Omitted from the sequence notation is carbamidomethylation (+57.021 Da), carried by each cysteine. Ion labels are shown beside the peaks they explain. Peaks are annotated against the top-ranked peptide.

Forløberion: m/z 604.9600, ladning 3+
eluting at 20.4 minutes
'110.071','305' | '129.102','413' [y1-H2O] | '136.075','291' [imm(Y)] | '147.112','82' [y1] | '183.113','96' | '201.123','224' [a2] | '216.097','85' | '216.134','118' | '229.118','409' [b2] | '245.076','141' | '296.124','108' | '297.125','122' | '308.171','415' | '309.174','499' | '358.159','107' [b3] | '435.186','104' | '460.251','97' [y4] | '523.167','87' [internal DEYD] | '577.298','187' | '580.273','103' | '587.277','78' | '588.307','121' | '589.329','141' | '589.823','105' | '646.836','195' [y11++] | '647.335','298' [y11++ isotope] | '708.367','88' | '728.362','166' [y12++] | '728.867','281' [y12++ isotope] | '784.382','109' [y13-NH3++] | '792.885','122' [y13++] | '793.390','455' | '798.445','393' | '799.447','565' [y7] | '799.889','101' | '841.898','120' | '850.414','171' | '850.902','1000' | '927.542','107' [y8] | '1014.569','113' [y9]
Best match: IDEYDYSKPIQ[Deamidated]GQQK, probability 0.55
Observed mass: 1811.858 Da

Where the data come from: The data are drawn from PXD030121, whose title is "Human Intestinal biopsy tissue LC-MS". Biological source: Homo sapiens. The peptides come from proteins digested with trypsin. Peptides were fragmented with HCD and the spectra were recorded on Orbitrap Exploris 480.